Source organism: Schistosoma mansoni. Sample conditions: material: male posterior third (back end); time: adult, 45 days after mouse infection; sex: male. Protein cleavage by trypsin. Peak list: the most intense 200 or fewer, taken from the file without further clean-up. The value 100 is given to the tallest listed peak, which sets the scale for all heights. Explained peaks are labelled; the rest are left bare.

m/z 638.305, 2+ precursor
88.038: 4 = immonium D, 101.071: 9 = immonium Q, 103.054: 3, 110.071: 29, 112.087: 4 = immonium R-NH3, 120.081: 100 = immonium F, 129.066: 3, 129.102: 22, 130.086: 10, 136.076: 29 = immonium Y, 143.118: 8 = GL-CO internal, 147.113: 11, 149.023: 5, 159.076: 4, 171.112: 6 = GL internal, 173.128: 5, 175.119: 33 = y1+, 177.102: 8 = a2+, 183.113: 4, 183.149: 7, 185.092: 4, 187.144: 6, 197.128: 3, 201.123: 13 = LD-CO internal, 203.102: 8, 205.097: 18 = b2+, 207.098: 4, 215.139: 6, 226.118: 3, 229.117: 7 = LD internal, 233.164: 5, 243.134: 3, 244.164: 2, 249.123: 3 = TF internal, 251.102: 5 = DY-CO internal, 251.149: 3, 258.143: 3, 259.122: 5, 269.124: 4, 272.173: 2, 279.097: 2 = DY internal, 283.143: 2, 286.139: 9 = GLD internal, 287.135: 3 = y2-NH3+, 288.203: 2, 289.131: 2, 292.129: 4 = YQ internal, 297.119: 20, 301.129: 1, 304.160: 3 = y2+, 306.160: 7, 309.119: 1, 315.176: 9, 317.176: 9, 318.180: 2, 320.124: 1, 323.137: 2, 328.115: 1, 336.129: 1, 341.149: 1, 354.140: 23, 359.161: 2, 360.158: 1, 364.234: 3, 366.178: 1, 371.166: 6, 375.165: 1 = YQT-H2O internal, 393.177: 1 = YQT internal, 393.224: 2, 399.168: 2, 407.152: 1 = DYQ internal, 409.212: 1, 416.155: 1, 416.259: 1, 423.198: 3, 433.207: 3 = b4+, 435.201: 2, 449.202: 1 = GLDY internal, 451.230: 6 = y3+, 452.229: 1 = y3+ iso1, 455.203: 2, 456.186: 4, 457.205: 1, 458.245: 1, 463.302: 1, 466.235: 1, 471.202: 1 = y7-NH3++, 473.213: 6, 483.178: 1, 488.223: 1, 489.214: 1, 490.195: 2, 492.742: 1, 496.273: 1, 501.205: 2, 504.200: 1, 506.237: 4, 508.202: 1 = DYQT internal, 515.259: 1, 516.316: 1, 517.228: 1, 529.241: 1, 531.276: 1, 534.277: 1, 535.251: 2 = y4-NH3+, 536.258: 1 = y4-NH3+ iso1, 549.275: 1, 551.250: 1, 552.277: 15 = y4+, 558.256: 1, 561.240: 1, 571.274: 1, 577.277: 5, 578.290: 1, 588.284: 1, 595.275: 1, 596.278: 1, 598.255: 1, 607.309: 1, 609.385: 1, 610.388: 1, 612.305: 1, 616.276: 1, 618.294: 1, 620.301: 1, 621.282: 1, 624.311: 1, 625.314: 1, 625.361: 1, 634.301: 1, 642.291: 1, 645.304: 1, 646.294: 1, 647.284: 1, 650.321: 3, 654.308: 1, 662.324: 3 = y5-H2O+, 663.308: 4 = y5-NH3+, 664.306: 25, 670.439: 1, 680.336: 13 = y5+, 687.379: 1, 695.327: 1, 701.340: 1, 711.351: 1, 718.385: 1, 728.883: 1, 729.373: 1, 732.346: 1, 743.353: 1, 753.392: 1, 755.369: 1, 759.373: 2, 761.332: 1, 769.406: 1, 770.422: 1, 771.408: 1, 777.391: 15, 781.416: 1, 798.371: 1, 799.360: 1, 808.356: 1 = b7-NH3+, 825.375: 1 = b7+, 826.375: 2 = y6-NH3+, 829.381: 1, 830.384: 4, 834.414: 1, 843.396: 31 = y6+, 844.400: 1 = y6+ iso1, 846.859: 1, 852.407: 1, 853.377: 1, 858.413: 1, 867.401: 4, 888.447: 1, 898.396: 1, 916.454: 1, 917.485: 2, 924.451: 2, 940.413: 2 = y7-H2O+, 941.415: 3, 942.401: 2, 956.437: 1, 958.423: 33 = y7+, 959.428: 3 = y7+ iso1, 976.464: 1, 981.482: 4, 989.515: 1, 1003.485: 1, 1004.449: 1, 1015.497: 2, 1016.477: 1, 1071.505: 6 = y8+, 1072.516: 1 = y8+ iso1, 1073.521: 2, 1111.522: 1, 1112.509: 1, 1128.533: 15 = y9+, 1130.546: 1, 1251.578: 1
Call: FGLDYQTFER
Match confidence: very strong, 99%
PTMs: none
Elemental formula: C59H82N14O18
Protein: Cysteine and histidine-rich domain (Chord)-containing, zinc binding protein, putative (G4LYA2)
Position in protein: 275-284
Taxon: Schistosoma mansoni